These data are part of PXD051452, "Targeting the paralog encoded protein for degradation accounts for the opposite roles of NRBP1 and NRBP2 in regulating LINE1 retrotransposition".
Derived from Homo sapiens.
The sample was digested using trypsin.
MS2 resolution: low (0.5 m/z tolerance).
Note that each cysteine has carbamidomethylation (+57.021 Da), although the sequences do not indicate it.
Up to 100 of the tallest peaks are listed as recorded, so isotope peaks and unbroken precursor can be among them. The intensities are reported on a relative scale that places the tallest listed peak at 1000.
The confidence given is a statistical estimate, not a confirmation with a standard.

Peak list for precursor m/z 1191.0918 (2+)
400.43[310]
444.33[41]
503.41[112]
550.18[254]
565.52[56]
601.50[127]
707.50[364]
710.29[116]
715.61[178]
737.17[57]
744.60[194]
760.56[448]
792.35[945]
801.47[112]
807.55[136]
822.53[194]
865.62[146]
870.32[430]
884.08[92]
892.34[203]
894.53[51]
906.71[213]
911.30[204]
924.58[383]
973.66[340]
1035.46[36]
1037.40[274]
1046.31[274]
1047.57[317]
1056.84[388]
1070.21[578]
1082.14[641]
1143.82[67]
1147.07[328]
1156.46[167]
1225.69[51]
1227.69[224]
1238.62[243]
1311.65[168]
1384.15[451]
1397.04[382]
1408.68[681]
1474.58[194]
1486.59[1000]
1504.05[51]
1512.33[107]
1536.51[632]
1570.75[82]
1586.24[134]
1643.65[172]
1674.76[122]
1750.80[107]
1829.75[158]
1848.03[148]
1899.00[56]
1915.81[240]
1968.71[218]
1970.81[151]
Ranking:
#1 FAN(+0.98)SLPINDPLQTVYQLM(+15.99)SGR (confidence 0.95)
Calculated monoisotopic mass: 2380.1733 Da
Share of listed intensity explained: 32%
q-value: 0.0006
Taxon: Homo sapiens
Neutral mass: 2380.169 Da
Order not shown by the fragments: F1-A2, N3-L5, N8-D9, P10-V14, Q16-L17, M18-R21
Peak annotations:
y6 707.50
b7 744.60
y7 870.32
y16^2 924.58
b9 973.66
y9 or b10 1070.21
y19^2 1082.14
y11 or b12 1311.65
y12 1408.68
b15 1674.76
y15 1750.80
y16-H2O 1829.75
y16 1848.03
b17-NH3 1899.00
b17 1915.81